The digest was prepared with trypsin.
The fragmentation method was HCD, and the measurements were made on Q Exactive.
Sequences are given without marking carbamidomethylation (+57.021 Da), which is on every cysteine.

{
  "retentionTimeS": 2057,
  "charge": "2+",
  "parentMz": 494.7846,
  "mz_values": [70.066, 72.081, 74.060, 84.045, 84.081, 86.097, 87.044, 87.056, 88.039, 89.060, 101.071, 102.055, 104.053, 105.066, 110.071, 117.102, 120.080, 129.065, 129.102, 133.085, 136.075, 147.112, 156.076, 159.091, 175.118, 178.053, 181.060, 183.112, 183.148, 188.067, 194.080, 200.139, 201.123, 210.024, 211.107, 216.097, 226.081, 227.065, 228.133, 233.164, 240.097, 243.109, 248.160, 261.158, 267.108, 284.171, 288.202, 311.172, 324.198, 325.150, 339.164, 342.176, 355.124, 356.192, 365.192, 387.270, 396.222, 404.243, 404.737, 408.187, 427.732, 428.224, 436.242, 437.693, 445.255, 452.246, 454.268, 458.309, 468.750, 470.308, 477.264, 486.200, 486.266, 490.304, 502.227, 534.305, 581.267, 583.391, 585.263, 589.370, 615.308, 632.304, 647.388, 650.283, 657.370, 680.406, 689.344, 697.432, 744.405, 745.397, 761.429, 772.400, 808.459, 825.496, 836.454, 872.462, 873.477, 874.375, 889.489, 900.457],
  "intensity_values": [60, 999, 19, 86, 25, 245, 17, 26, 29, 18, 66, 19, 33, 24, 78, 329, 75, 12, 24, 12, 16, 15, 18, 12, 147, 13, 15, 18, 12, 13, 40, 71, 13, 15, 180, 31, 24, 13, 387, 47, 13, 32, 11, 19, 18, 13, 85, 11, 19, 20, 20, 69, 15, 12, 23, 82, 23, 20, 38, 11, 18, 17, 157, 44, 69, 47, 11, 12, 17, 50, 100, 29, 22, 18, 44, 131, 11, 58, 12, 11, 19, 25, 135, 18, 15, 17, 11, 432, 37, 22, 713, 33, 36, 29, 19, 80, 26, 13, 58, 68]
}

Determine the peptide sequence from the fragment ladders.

Taking the precursor at m/z 494.7846 with its charge of 2+, we get a neutral mass of 987.555 Da.

Start at 19.018 (water plus a proton) and follow the y series from the C-terminus:
y1 175.118: +156.100 = R
y2 288.202: +113.084 = L/I
y3 387.270: +99.068 = V
y4 534.305: +147.035 = M(+15.99)
y5 647.388: +113.083 = L/I
y6 761.429: +114.041 = N
y7 889.489: +128.060 = Q
Mass difference, last y ion to MH+: 99.07 = V

Start at 1.007 (a proton) and follow the b series from the N-terminus:
b2 228.133: +227.126 = a gap consistent with A + R, or L/I + N, or Q + V
b3 342.176: +114.043 = N

This spectrum was matched to VQNLM(+15.99)VLR, which has a computed mass of 987.554 Da. The steps do not tell L from I, so the letters chosen there are not shown by the ladders.

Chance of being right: 99%
Explained peaks: 72.08 imm(V); 84.05 imm(Q-NH3); 86.10 imm(L/I); 87.06 imm(N); 101.07 imm(Q); 104.05 imm(M); 175.12 y1; 200.14 a2; 211.11 b2-NH3; 228.13 b2; 243.11 int. QN; 288.20 y2; 324.20 y5 2+; 325.15 b3-NH3; 342.18 b3; 356.19 int. QNL; 387.27 y3; 470.31 y4-CH4SO; 486.27 precursor-NH3 2+; 534.31 y4; 583.39 y5-CH4SO; 585.26 b5-NH3; 647.39 y5; 697.43 y6-CH4SO; 744.41 y6-NH3; 761.43 y6; 825.50 y7-CH4SO; 872.46 y7-NH3; 889.49 y7